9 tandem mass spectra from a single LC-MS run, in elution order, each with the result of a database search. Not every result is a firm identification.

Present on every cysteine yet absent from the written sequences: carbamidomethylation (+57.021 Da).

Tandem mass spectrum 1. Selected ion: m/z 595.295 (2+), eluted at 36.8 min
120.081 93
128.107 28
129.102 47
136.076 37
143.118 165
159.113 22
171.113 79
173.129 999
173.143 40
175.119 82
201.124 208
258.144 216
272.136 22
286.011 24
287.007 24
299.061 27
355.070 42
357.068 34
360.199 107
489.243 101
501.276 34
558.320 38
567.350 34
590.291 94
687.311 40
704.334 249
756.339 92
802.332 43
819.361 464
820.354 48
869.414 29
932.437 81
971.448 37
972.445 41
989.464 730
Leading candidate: SIGLDNTEANR [very strong, 99%]
Mods: none
Calculated monoisotopic mass: 1188.5735 Da
Share of listed intensity explained: 84%
Taxon: Solanum lycopersicum
Fragment matches:
* 175.12 = y1
* 360.20 = y3
* 489.24 = y4
* 590.29 = y5
* 704.33 = y6
* 819.36 = y7
* 932.44 = y8
* 989.46 = y9
* 201.12 = b2
* 258.14 = b3
* 272.14 = y2-17
* 687.31 = y6-17
* 802.33 = y7-17
* 971.45 = y9-18
* 972.45 = y9-17
* 173.13 = a2
* 143.12 = int(IG-28)
* 171.11 = int(IG)

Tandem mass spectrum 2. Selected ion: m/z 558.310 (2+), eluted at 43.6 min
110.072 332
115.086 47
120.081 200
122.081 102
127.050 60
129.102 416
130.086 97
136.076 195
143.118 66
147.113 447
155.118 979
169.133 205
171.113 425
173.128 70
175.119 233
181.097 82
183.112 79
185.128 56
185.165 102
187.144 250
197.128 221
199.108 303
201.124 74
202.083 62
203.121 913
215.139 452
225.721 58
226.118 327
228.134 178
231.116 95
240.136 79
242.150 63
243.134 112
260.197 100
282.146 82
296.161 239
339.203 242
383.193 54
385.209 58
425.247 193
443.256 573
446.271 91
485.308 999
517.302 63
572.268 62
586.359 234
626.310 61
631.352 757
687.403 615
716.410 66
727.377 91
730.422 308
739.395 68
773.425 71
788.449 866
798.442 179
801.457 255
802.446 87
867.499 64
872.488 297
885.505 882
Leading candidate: VMPTTTPQIK [very strong, 99%]
Mods: none
Calculated monoisotopic mass: 1114.6056 Da
Share of listed intensity explained: 44%
Taxon: Solanum lycopersicum
Fragment matches:
* 147.11 = y1
* 260.20 = y2
* 485.31 = y4
* 586.36 = y5
* 687.40 = y6
* 788.45 = y7
* 885.51 = y8
* 443.26 = y8^2
* 231.12 = b2
* 129.10 = y1-18
* 130.09 = y1-17
* 867.50 = y8-18
* 203.12 = a2
* 339.20 = int(PQI)
* 626.31 = int(PTTTPQ)

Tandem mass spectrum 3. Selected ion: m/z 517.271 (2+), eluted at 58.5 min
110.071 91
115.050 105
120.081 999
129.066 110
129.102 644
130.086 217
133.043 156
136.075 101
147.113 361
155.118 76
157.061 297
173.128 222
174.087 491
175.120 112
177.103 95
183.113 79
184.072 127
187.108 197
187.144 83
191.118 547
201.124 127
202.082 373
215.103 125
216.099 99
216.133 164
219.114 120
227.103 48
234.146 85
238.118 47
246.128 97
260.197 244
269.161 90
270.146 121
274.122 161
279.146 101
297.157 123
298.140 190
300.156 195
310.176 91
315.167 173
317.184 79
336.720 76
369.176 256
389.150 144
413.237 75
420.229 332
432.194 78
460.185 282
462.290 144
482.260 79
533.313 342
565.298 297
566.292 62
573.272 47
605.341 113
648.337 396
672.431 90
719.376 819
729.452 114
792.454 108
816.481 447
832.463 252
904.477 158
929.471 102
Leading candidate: NSLADLCIK [very strong, 99%]
Mods: only the fixed ones
Calculated monoisotopic mass: 1032.5274 Da
Share of listed intensity explained: 48%
Taxon: Solanum lycopersicum
Fragment matches:
* 147.11 = y1
* 260.20 = y2
* 420.23 = y3
* 533.31 = y4
* 648.34 = y5
* 719.38 = y6
* 832.46 = y7
* 202.08 = b2
* 315.17 = b3
* 129.10 = y1-18
* 130.09 = y1-17
* 184.07 = b2-18
* 297.16 = b3-18
* 298.14 = b3-17
* 369.18 = b4-17
* 174.09 = a2
* 300.16 = int(LAD)
* 389.15 = int(DLC)
* 413.24 = int(LADL)
* 460.19 = int(ADLC)
* 133.04 = imm. C(cam)

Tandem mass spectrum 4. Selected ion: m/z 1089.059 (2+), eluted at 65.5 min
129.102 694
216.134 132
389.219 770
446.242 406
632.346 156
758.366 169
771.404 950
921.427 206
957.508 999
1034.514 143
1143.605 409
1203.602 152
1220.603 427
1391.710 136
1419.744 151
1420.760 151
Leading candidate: LSKDQADYISVPVEGPYKPA [strong, 90%]
Mods: none
Calculated monoisotopic mass: 2176.1052 Da
Share of listed intensity explained: 68%
Taxon: Solanum lycopersicum
Fragment matches:
* 632.35 = y6
* 957.51 = y9
* 1143.61 = y11
* 1419.74 = y13
* 758.37 = b7
* 921.43 = b8
* 1034.51 = b9
* 1220.60 = b11
* 1203.60 = b11-17
* 216.13 = int(SK)
* 389.22 = int(PYK)
* 446.24 = int(GPYK)

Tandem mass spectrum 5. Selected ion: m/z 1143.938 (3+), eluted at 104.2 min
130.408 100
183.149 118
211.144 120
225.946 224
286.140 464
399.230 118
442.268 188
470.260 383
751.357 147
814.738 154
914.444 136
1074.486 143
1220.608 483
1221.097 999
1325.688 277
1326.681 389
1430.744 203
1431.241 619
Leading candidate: DVALAVPLPLPPTSSSSSSSPLPTPLHFSELER picked at isotope +1 [weak, 60%]
Fragment matches:
* 1325.69 = y11
* 1220.61 = y23^2
* 1430.74 = y27^2
* 286.14 = b3
* 399.23 = b4
* 470.26 = b5
* 442.27 = a5
* 1326.68 = y11 isotope
* 1431.24 = y27^2 isotope

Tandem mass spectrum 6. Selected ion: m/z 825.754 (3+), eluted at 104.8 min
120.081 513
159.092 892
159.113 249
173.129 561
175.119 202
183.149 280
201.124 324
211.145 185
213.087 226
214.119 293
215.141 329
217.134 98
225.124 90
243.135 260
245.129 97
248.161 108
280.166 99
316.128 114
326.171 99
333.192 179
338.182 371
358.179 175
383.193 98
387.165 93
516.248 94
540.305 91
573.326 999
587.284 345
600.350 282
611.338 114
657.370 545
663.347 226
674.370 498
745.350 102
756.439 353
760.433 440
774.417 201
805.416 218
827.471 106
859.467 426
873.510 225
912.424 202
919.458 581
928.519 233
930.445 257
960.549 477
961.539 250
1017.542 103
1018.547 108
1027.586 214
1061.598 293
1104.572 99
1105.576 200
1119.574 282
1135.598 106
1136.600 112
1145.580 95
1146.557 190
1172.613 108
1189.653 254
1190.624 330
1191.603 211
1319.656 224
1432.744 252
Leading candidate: SIWEAASPSILEASLNMTPDLTK picked at isotope +1 [very strong, 99%]
Mods: none
Calculated monoisotopic mass: 2473.2410 Da
Share of listed intensity explained: 36%
Taxon: Solanum lycopersicum
Fragment matches:
* 248.16 = y2
* 573.33 = y5
* 674.37 = y6
* 805.42 = y7
* 919.46 = y8
* 1119.57 = y10
* 1319.66 = y12
* 1432.74 = y13
* 201.12 = b2
* 516.25 = b4
* 587.28 = b5
* 745.35 = b7
* 173.13 = a2
* 326.17 = int(PDL)
* 387.17 = int(WEA)
* 540.31 = int(PSILE)
* 611.34 = int(PSILEA)
* 159.09 = imm. W

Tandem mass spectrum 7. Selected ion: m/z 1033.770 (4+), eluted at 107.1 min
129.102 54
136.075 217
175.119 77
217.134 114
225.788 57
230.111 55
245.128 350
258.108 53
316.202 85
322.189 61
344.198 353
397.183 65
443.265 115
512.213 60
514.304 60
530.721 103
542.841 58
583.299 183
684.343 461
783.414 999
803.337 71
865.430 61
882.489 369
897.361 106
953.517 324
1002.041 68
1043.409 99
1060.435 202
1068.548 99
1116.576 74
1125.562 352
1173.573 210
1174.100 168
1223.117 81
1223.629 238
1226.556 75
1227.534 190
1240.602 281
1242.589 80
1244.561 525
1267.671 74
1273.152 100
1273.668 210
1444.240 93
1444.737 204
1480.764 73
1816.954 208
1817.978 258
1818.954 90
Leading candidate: QEPNANDQYLAPFVVVDDN[+0.9840]GKPVGPILDGDAVVTFNFR [moderate, 65%]; or QEPNANDQYLAPFVVVDDNGKPVGPILDGDAVVTFNFR picked at isotope +1 [very weak, 20%]
Taxon: Solanum lycopersicum
Fragment matches (top candidate):
* 175.12 = y1
* 322.19 = y2
* 583.30 = y4
* 684.34 = y5
* 783.41 = y6
* 882.49 = y7
* 953.52 = y8
* 1068.55 = y9
* 1125.56 = y10
* 1240.60 = y11
* 1816.95 = y17
* 1116.58 = y21^2
* 1174.10 = y22^2
* 1223.63 = y23^2
* 1273.15 = y24^2
* 1444.74 = y27^2
* 258.11 = b2
* 897.36 = b8
* 1060.44 = b9
* 1244.56 = b11
* 1043.41 = b9-17
* 1226.56 = b11-18
* 1227.53 = b11-17
* 230.11 = a2
* 217.13 = int(PF-28)
* 245.13 = int(PF)
* 344.20 = int(PFV)
* 397.18 = int(PNAN)
* 443.27 = int(PFVV)
* 512.21 = int(PNAND)
* 136.08 = imm. Y

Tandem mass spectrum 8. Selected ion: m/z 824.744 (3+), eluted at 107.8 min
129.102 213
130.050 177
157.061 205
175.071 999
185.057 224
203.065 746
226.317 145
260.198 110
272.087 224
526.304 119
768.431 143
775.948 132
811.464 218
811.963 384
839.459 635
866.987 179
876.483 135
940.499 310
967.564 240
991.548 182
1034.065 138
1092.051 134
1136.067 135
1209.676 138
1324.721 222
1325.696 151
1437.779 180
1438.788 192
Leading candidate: DSSDSTEQALLDELKALEEHLK picked at isotope +1 [very strong, 99%]
Mods: none
Calculated monoisotopic mass: 2470.2075 Da
Share of listed intensity explained: 78%
Fragment matches:
* 260.20 = y2
* 526.30 = y4
* 768.43 = y6
* 839.46 = y7
* 967.56 = y8
* 1209.68 = y10
* 1324.72 = y11
* 1437.78 = y12
* 775.95 = y13^2
* 811.46 = y14^2
* 1034.07 = y18^2
* 203.07 = b2
* 129.10 = y1-18
* 866.99 = y15-17^2
* 185.06 = b2-18
* 272.09 = b3-18
* 175.07 = a2
* 811.96 = y14^2 isotope
* 1438.79 = y12 isotope

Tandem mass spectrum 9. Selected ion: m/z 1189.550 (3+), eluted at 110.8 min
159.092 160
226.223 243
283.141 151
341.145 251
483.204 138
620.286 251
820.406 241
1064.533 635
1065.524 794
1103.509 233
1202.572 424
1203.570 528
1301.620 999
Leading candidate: VVSFVGMHMDVVPAN[+0.9840]PDQWEFDPFSLSVDGDK picked at isotope +1 [weak, 40%]; or VVSFVGMHMDVVPANPDQ[+0.9840]WEFDPFSLSVDGDK picked at isotope +1 [very weak, 10%]; or VVSFVGMHMDVVPANPDQWEFDPFSLSVDGDK picked at isotope +2 [very weak, 5%]
Fragment matches (top candidate):
* 620.29 = y6
* 820.41 = y8
* 1064.53 = y10
* 1103.51 = b10
* 1202.57 = b11
* 1301.62 = b12
* 341.15 = int(PDQ)
* 483.20 = int(HMDV)
* 159.09 = imm. W
* 1203.57 = b11 isotope

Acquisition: Sampled organism(s): Solanum lycopersicum. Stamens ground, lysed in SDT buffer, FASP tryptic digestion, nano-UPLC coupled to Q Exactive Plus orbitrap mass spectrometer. Sample conditions: strain: Micro-Tom; material: stamens from 10 mm floral buds. Digest: trypsin.